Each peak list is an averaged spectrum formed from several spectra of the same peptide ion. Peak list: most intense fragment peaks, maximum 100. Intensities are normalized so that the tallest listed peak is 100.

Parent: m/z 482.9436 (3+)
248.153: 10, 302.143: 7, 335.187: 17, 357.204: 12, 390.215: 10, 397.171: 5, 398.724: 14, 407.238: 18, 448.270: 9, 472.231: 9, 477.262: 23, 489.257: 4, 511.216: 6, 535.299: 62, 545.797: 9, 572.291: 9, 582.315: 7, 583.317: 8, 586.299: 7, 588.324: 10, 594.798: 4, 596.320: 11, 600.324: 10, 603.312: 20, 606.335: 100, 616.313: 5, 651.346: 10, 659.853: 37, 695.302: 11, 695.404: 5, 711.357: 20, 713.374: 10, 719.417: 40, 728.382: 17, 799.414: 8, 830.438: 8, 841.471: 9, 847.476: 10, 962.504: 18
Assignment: KLDKDQLASLSTK, probability 99%
Mods: none | Calculated mass: 1445.8090 Da | Intensity explained: 76% | Order taken from the database: T12-K13
Peak assignments: y2 = 248.153 | y3 = 335.187 | y4 = 448.270 | y5 = 535.299 | y6 = 606.335 | y7 = 719.417 | y8 = 847.476 | y9 = 962.504 | y10(2+) = 545.797 | y11(2+) = 603.312 | y12(2+) = 659.853 | b3 = 357.204 | b5 = 600.324 | b6 = 728.382 | b7 = 841.471 | y6-H2O = 588.324 | y11-NH3(2+) = 594.798 | y12-NH3(2+) = 651.346 | b5-H2O = 582.315 | b6-NH3 = 711.357 | precursor-NH3(3+) = 477.262 | int LDKD = 472.231

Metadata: Organism: Zea mays. Peptide fragmentation: CID.